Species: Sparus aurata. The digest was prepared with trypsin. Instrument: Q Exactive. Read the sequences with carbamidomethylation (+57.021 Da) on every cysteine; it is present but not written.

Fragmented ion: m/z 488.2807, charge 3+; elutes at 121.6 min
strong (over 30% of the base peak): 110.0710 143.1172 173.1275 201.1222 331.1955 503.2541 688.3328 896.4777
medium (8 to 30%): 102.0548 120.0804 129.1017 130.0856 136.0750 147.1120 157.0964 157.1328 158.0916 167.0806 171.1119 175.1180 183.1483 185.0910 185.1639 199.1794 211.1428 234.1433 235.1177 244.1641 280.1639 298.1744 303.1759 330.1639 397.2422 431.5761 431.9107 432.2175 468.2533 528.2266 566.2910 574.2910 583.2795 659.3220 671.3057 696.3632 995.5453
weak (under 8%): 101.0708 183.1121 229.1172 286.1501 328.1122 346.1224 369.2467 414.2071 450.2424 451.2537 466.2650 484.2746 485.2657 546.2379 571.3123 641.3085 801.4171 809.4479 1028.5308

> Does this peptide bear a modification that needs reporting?
No, none.

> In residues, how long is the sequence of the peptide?
It has 14 residues.

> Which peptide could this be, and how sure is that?
GIPSLVSLLDHPSK
Match confidence: very high, 99%

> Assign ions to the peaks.
143.1172 -> a2 | 110.0710 -> imm(H) | 896.4777 -> y8 | 331.1955 -> y3 | 147.1120 -> y1 | 129.1017 -> y1-H2O | 298.1744 -> int. IPS | 280.1639 -> int. IPS-H2O | 157.0964 -> y3-H2O(2+) | 696.3632 -> y6 | 583.2795 -> y5 | 130.0856 -> y1-NH3 | 171.1119 -> b2 | 995.5453 -> y9 | 468.2533 -> y4 | 431.9107 -> y12(3+) iso1 | 431.5761 -> y12(3+) | 397.2422 -> int. PSLV | 234.1433 -> y2 | 809.4479 -> y7 | 450.2424 -> y4-H2O | 484.2746 -> int. PSLVS
Probably mixed in: SLETDLLNAAEQR, charge 3, m/z 487.25; its peaks: 175.1180 -> y1 | 201.1222 -> b2 | 303.1759 -> y2 | 330.1639 -> b3 | 432.2175 -> y3 | 503.2541 -> y4 | 546.2379 -> b5 | 574.2910 -> y5 | 659.3220 -> b6 | 688.3328 -> y6 | 801.4171 -> y7